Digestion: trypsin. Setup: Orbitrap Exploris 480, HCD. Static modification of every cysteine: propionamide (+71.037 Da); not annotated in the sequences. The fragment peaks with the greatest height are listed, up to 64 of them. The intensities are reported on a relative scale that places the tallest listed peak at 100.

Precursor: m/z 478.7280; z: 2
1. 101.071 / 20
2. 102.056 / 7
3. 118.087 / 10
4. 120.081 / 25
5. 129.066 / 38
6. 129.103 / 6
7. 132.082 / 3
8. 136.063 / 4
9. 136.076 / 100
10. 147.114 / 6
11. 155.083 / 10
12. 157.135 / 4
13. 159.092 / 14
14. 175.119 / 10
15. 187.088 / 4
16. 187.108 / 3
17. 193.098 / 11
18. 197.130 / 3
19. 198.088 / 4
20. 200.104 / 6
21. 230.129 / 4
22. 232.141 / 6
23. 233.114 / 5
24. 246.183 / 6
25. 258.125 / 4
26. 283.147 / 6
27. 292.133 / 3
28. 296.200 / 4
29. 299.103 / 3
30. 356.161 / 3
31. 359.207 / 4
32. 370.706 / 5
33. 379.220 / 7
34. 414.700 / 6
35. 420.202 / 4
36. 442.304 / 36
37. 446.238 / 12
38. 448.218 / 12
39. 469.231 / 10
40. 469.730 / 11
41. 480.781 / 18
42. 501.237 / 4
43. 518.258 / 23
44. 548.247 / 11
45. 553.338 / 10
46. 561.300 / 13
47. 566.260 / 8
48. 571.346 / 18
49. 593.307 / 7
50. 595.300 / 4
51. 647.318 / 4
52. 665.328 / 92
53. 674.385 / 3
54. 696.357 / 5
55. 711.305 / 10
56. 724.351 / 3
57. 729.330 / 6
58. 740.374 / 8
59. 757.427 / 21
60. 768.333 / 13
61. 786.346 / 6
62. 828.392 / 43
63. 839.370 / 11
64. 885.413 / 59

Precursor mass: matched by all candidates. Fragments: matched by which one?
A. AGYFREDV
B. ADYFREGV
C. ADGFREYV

Option A, AGYFREDV. How many b and y ions match? 12 for A, 3 for B and 3 for C.

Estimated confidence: firm, 99%
Peak labels:
118.09 y1
233.11 y2
518.26 y4
665.33 y5
828.39 y6
414.70 y6++
885.41 y7
129.07 b2
292.13 b3
595.30 b5
724.35 b6
839.37 b7
501.24 y4-NH3
647.32 y5-H2O
101.07 a2
548.25 internal FRED
102.06 imm. E
120.08 imm. F
136.08 imm. Y